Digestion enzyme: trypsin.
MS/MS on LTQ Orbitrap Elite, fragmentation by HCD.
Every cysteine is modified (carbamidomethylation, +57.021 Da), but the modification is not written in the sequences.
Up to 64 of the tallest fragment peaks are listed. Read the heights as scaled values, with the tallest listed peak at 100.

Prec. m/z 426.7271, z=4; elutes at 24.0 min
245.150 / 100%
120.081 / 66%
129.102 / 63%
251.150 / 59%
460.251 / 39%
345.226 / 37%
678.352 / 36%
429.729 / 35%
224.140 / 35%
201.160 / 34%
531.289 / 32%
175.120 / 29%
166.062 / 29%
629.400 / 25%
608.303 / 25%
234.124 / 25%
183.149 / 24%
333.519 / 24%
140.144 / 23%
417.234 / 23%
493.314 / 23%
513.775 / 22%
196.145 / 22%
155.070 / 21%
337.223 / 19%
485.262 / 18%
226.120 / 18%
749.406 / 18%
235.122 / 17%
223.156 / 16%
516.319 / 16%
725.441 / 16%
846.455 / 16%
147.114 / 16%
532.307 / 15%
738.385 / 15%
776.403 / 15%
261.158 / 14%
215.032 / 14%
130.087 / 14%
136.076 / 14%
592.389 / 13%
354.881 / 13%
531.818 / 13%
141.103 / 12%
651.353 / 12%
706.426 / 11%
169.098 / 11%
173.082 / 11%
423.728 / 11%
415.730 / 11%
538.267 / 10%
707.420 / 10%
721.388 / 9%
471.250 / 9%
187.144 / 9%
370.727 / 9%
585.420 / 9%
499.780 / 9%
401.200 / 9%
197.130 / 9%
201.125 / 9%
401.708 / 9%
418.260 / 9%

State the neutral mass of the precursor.
The m/z less the proton mass (1.00728), all multiplied by 4, is 1702.879 Da.

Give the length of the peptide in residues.
Residues: 15.

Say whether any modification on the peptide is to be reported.
No reportable modification.

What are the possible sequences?
  LHPHVHHPAFADVAR [confident, 99%]

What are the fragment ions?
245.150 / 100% [unassigned]
120.081 / 66% [immonium F]
129.102 / 63% [unassigned]
251.150 / 59% [b2]
460.251 / 39% [y4]
345.226 / 37% [y3]
678.352 / 36% [y6]
429.729 / 35% [b7²⁺]
224.140 / 35% [unassigned]
201.160 / 34% [unassigned]
531.289 / 32% [y5]
175.120 / 29% [y1]
166.062 / 29% [unassigned]
629.400 / 25% [unassigned]
608.303 / 25% [int. PHVHH]
234.124 / 25% [unassigned]
183.149 / 24% [unassigned]
333.519 / 24% [unassigned]
140.144 / 23% [unassigned]
417.234 / 23% [unassigned]
493.314 / 23% [unassigned]
513.775 / 22% [b9²⁺]
196.145 / 22% [unassigned]
155.070 / 21% [unassigned]
337.223 / 19% [unassigned]
485.262 / 18% [b4]
226.120 / 18% [unassigned]
749.406 / 18% [y7]
235.122 / 17% [unassigned]
223.156 / 16% [a2]
516.319 / 16% [unassigned]
725.441 / 16% [unassigned]
846.455 / 16% [y8]
147.114 / 16% [unassigned]
532.307 / 15% [unassigned]
738.385 / 15% [unassigned]
776.403 / 15% [unassigned]
261.158 / 14% [unassigned]
215.032 / 14% [unassigned]
130.087 / 14% [unassigned]
136.076 / 14% [unassigned]
592.389 / 13% [unassigned]
354.881 / 13% [unassigned]
531.818 / 13% [unassigned]
141.103 / 12% [unassigned]
651.353 / 12% [unassigned]
706.426 / 11% [unassigned]
169.098 / 11% [unassigned]
173.082 / 11% [unassigned]
423.728 / 11% [y8²⁺]
415.730 / 11% [unassigned]
538.267 / 10% [unassigned]
707.420 / 10% [unassigned]
721.388 / 9% [b6]
471.250 / 9% [int. HPHV]
187.144 / 9% [unassigned]
370.727 / 9% [unassigned]
585.420 / 9% [unassigned]
499.780 / 9% [unassigned]
401.200 / 9% [unassigned]
197.130 / 9% [unassigned]
201.125 / 9% [unassigned]
401.708 / 9% [unassigned]
418.260 / 9% [unassigned]